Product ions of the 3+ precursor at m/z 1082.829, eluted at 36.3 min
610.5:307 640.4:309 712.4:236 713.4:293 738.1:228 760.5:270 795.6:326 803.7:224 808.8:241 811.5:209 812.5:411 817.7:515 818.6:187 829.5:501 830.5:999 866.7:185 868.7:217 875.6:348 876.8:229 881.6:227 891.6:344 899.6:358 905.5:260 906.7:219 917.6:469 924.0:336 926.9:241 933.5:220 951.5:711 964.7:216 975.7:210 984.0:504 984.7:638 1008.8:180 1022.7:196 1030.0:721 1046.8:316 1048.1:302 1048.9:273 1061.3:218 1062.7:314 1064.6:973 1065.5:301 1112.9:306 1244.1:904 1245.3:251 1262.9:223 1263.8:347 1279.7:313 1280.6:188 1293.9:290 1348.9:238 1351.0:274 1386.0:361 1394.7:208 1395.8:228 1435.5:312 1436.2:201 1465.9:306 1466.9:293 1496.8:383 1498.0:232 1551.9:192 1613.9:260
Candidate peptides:
- VGTYEGRNANFTGEHFADQ(deam)EFDVNAVTEK (confidence 40%)
- VGTYEGRN(deam)ANFTGEHFADQEFDVNAVTEK (confidence 20%)
- VGTYEGRNAN(deam)FTGEHFADQEFDVNAVTEK (confidence 15%)
- something else (confidence 25%)
Localization is not certain.
Neutral mass: 3245.465 Da
Annotation, assuming the first: 1244.1 is b22++ | 817.7 is b15++ | 984.0 is b18++ | 1496.8 is b14+ | 875.6 is y8+ | 1062.7 is b10+ | 1293.9 is b23++ | 1351.0 is b24++ | 760.5 is y7+ | 1613.9 is y14+ | 926.9 is b17++ | 1498.0 is b14+ isotope | 876.8 is y8+ isotope | 1395.8 is y12+ | 1022.7 is y9+

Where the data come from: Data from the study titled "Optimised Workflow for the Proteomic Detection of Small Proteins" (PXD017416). The sample derives from Bacillus subtilis subsp. subtilis str. 168. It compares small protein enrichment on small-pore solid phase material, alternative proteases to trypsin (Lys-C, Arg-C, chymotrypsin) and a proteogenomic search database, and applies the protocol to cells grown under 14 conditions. The sample: strain: 168 trp+; material: cells (intracellular proteins); extract: Lys-C digest; method: LTQ Orbitrap Elite, CID. Proteolysis was carried out with trypsin. The technique used to fragment the peptides was CID. Fragment tolerance: 0.5 m/z.